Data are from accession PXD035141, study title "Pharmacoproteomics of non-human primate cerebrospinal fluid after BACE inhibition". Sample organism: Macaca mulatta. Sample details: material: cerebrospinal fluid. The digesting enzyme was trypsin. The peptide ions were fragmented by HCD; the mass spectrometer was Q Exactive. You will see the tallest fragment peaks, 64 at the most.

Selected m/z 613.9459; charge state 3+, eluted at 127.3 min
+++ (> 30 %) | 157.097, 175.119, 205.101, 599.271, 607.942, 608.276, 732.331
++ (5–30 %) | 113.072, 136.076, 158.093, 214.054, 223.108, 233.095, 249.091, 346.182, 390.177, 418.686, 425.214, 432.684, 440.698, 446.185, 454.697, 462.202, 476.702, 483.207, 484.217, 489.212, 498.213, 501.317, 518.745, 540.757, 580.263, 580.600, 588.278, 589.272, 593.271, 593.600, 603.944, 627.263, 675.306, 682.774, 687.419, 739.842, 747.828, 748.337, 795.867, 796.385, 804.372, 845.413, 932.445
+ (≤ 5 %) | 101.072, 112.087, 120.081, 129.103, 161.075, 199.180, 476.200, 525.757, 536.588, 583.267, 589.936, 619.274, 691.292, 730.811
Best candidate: TMLLQPGESLGSYSYR and a calcium ion in place of two protons (+37.947 Da), position not fixed by the fragments (good, 90%)
Precursor neutral mass: 1838.816 Da
Annotated peaks: Q immonium = 101.07; R-NH3 immonium = 112.09; Y immonium = 136.08; y1-NH3 = 158.09; y1 = 175.12; a2 = 205.10; b2 = 233.10; b3 = 346.18; y3 = 425.21; y14³⁺ = 536.59; y15³⁺ = 580.26; y15³⁺ iso1 = 580.60; y4 = 588.28; precursor-H2O³⁺ = 607.94; precursor-NH3³⁺ = 608.28; y11²⁺ = 627.26; y5 = 675.31; y12-NH3²⁺ = 682.77; y12²⁺ = 691.29; y6 = 732.33; y13²⁺ = 747.83; y14-NH3²⁺ = 795.87; y14²⁺ = 804.37; y7 = 845.41; y8 = 932.45